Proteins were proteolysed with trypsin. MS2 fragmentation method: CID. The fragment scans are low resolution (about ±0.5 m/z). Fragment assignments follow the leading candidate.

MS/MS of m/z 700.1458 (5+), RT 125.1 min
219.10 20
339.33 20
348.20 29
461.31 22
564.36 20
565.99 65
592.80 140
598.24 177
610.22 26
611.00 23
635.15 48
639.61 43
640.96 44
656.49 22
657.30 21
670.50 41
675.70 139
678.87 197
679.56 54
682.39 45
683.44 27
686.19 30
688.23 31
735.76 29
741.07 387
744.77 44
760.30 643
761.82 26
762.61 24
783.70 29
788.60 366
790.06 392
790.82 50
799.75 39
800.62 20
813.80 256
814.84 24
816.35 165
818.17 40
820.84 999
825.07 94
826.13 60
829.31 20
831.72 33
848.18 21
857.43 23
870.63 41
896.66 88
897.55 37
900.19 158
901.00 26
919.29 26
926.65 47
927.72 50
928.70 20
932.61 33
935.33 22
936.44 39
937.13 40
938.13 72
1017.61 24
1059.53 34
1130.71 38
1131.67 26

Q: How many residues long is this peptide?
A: The peptide has 29 residues.

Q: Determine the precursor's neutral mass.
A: Result 3495.693 Da; calc: (m/z − 1.00728) × 5.

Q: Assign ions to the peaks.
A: 564.36 is y4+; 598.24 is y14+++; 1017.61 is y16++; 678.87 is y16+++; 741.07 is y18+++; 790.06 is y19+++; 813.80 is y20+++; 900.19 is y22+++; 219.10 is b2+; 348.20 is b3+; 461.31 is b4+; 1059.53 is b9+; 1130.71 is b10+; 788.60 is b14++; 820.84 is b21+++; 896.66 is y14++ or b8+; 1131.67 is b10+ isotope

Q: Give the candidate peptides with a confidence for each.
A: AFELPKLPYAFDALEPHFDKETMEIHHDR, 99%

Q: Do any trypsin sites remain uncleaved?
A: The enzyme failed to cut after K6 and K20, giving a count of 2.